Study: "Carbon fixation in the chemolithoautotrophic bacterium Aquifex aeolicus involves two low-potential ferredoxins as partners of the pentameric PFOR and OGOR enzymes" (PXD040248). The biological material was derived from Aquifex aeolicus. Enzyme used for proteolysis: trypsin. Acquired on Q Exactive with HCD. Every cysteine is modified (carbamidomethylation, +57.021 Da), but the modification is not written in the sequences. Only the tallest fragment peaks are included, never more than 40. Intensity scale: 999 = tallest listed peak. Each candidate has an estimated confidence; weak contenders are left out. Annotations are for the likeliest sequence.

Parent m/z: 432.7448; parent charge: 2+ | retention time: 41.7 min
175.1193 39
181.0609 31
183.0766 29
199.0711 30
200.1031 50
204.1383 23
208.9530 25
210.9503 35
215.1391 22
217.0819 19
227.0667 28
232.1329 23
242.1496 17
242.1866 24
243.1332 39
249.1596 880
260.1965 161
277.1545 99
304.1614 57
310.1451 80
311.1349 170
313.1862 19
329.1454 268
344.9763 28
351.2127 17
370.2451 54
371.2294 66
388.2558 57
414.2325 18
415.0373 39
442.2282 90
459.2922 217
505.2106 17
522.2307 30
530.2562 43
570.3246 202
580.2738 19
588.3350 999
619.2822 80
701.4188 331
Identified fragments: int(AQ) (200.10); int(IE-CO) (215.14); int(QL) (242.15); y2-H2O (242.19); int(IE) (243.13); a2 (249.16); y2 (260.20); b2 (277.15); int(EAQ-H2O) (311.13); int(AQL) (313.19); int(EAQ) (329.15); y6++ (351.21); y3-H2O (370.25); y3-NH3 (371.23); y3 (388.26); int(IEAQ) (442.23); y4 (459.29); y5-H2O (570.32); y5 (588.34); y6 (701.42)
Candidate: YIEAQLK 0.99
Elemental formula: C40H65N9O12; Monoisotopic mass: 863.4753 Da; Precursor mass error: -0.3 ppm; Bond coverage: 5 of 6; Species: Aquifex aeolicus; Stretches of unproven order: L6-K7